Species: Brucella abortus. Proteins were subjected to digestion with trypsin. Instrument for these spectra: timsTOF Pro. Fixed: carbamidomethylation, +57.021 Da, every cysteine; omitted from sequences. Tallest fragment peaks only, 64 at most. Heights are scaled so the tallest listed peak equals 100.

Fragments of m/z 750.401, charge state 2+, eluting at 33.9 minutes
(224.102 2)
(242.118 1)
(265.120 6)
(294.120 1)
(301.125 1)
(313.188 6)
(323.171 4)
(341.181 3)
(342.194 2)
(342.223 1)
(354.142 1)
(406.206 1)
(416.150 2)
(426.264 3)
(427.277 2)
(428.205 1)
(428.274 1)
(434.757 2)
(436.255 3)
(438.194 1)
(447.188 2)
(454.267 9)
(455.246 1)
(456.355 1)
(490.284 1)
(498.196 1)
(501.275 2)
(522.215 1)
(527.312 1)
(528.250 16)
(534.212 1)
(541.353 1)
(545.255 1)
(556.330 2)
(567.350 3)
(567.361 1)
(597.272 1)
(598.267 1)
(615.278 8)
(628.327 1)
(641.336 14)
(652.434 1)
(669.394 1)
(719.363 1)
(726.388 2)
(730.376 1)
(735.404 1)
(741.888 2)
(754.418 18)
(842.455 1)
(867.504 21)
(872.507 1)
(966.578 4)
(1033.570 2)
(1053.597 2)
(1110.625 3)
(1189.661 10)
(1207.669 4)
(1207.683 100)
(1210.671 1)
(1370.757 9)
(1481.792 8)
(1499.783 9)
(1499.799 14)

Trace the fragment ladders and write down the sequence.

Precursor (2+) at m/z 750.401: neutral mass 1498.787 Da.

y ions in order from the C-terminus, measured from water plus a proton (19.018):
y ion 528.250: +509.232 = an unresolved gap
y ion 641.336: +113.086 = L/I
y ion 754.418: +113.082 = L/I
y ion 867.504: +113.086 = L/I
y ion 966.578: +99.074 = V
y ion 1053.597: +87.019 = S
y ion 1110.625: +57.028 = G
y ion 1207.683: +97.058 = P
y ion 1370.757: +163.074 = Y
Subtracting the last y ion from MH+: 129.04 = E

b ladder from the N-terminus, baseline proton = 1.007:
b ion 447.188: +446.181 = an unresolved gap
b ion 534.212: +87.024 = S

Putting the steps together: EYPGSVLLL[509.232]. This is not a full sequence. I and L are not distinguished.

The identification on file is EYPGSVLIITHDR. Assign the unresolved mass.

509.232 = THDR (calculated 509.235)
Total: 1498.778 Da calculated, 1498.787 Da from the precursor.

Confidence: 0.99
Peak identities: 265.120 a2, 341.181 internal PGSV, 354.142 internal THD, 447.188 b4, 454.267 internal PGSVL, 527.312 y9 2+, 528.250 y4, 534.212 b5, 567.350 internal PGSVLI, 615.278 b6-H2O, 641.336 y5, 741.888 precursor-NH3 2+, 754.418 y6, 867.504 y7, 966.578 y8, 1053.597 y9, 1110.625 y10, 1189.661 y11-H2O, 1207.683 y11, 1370.757 y12, 1499.783 precursor